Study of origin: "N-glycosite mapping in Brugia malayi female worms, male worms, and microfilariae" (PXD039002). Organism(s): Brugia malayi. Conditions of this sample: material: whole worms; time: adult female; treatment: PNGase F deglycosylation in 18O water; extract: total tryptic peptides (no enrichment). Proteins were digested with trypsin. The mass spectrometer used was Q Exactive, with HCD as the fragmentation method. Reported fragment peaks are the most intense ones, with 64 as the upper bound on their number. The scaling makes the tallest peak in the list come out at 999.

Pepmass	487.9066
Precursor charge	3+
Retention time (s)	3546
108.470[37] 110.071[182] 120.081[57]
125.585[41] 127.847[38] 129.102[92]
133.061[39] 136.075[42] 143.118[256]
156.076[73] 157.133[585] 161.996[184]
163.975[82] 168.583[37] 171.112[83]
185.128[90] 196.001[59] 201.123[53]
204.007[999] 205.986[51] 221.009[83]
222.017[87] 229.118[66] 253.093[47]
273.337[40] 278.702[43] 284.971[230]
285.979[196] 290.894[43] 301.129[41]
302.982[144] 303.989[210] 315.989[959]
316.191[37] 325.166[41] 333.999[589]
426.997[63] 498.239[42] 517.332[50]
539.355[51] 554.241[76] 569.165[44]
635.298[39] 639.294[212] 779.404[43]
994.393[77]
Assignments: y4 = 498.239, y5 = 635.298, y8 = 994.393, y9++ = 554.241, y11++ = 639.294, b2 = 185.128, y1-H2O = 129.102, a2 = 157.133, Imm-H = 110.071, Imm-Y = 136.075
Candidate: AIAVLDEDHYGMK
Probability correct: 0.90
Close rivals: none
Formula: C64H100N16O21S
Precursor mass error: +0.7 ppm
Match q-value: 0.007
Protein match: Lon protease homolog, mitochondrial (Bma-lonp-1, A0A0K0IZJ4)
Position in protein: 468-480
Neutral mass: 1460.698 Da
Stretches of unproven order: A1-I2, A3-V4, D6-D8, Y10-K13